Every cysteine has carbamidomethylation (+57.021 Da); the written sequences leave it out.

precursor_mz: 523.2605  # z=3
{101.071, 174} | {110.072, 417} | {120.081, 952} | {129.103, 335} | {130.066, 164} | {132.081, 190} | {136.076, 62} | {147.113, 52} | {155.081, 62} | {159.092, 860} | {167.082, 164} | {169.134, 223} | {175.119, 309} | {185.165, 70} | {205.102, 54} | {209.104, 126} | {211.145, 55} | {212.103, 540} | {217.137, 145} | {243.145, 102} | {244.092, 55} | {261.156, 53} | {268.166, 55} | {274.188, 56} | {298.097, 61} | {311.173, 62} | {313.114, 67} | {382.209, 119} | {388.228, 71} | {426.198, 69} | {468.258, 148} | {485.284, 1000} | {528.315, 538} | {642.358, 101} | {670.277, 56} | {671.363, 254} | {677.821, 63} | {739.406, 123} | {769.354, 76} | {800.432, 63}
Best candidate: LMAHCGVQWPNVR [0.99]
Modifications: only the fixed ones | Elemental formula: C68H106N22O17S2 | Calculated mass: 1566.7548 Da | Intensity explained: 55% | Backbone bonds with an ion: 7 of 12 | Neutral mass: 1566.760 Da
What each peak is:
  101.071 immonium Q
  110.072 immonium H
  159.092 immonium W
  175.119 y1
  209.104 int AH
  212.103 int PN
  217.137 a2
  243.145 y4 2+
  274.188 y2
  298.097 int HC
  311.173 int PNV
  388.228 y3
  468.258 y4-NH3
  485.284 y4
  670.277 b6
  671.363 y5
  769.354 b7

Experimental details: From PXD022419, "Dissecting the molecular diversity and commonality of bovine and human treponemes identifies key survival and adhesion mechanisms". Conditions of this sample: material: cell pellet. Proteins were proteolysed with trypsin. Instrument used: Q Exactive.